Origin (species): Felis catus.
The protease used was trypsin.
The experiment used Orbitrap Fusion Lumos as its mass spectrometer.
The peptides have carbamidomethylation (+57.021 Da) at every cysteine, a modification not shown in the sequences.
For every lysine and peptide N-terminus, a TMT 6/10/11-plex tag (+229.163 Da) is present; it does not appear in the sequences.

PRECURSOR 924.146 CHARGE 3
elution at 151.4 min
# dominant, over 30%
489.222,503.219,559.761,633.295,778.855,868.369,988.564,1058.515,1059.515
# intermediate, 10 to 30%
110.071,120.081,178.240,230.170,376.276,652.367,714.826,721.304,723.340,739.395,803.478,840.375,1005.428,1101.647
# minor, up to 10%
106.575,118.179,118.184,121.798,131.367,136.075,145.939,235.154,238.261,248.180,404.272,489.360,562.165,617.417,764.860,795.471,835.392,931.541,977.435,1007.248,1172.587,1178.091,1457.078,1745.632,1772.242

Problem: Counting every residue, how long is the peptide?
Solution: Peptide length = 20 residues.

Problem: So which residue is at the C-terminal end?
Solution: Residue: lysine (K).

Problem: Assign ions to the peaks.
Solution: 376.276 -> y1 | 489.360 -> y2 | 617.417 -> y3 | 803.478 -> y5 | 931.541 -> y7 | 988.564 -> y8 | 1101.647 -> y9 | 721.304 -> b4 | 868.369 -> b5 | 1005.428 -> b6 | 503.219 -> b6++ | 559.761 -> b7++ | 633.295 -> b8++ | 714.826 -> b9++ | 778.855 -> b10++ | 835.392 -> b11++ | 840.375 -> a5 | 977.435 -> a6 | 110.071 -> immonium H | 120.081 -> immonium F | 136.075 -> immonium Y | 230.170 -> tag ion

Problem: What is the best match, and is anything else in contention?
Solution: DECSFHIFYQLLGGAGEQLK
Confidence: near certain, 99%